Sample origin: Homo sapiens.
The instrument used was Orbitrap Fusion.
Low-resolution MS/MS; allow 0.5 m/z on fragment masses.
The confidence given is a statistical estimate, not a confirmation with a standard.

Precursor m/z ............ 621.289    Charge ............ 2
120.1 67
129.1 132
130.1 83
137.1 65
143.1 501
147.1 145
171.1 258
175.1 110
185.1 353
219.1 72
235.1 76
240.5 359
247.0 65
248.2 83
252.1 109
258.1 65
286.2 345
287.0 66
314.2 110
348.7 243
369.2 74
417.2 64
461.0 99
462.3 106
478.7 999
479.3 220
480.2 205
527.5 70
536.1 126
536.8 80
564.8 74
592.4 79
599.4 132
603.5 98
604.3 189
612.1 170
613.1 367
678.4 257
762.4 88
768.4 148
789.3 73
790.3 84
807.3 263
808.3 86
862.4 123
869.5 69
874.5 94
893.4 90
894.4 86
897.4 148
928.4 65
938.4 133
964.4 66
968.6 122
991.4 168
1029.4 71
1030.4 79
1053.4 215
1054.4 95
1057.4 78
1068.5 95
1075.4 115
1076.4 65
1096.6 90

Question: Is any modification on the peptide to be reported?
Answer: Yes; a heavy SILAC label on R8 and a heavy SILAC label on R10.

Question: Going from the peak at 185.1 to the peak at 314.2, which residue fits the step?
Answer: The residue matching the gap of 129.1 is glutamate (E), residue mass 129.0.

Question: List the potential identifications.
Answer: GLDMETDR(+10)ER(+10) (very strong)

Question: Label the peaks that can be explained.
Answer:
y7++	478.7
a2	143.1
precursor-NH3++	613.1
y1	185.1
b3	286.2
y6-H2O	807.3
b2	171.1
y5-H2O	678.4
y5++	348.7
y8-H2O	1053.4
y7-H2O	938.4
y8++	536.1
y2	314.2
y3-H2O	462.3
y8-H2O 13C	1054.4
b7	762.4
y6-H2O 13C	808.3
b9	1057.4
a9	1029.4
b8	928.4
a3	258.1
b4	417.2

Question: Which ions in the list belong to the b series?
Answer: b2, b3, b4, b7, b8 and b9.

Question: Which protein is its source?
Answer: Helicase MOV-10 (MOV10, Q9HCE1), residues 25 to 34.

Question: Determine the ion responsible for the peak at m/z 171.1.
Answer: The signal at m/z 171.1 corresponds to b2, namely the first 2 residues (GL), charge 1+.